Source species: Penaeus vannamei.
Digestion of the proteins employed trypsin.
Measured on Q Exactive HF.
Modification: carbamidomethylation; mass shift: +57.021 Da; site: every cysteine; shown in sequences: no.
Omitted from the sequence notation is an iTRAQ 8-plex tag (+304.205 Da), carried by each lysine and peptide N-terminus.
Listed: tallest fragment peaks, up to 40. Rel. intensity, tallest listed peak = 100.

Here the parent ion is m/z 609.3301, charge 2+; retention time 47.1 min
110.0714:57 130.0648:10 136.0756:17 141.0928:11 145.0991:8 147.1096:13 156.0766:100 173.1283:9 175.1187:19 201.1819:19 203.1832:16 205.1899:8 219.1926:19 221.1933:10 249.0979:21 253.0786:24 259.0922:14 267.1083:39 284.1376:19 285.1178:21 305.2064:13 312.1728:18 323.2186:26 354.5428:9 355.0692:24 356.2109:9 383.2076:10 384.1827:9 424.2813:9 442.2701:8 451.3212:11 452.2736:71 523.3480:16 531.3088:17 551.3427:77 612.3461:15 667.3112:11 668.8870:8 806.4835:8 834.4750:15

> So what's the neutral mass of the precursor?
1216.646 Da, calculated as (m/z − 1.00728) × 2.

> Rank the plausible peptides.
FVPWVEH [0.98]

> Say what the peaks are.
* 156.0766 = y1
* 551.3427 = b2
* 452.2736 = b1
* 110.0714 = imm. H
* 267.1083 = y2-H2O
* 285.1178 = y2
* 284.1376 = internal-PW
* 523.3480 = a2
* 834.4750 = b4
* 305.2064 = intact tag
* 667.3112 = y5
* 384.1827 = y3
* 424.2813 = a1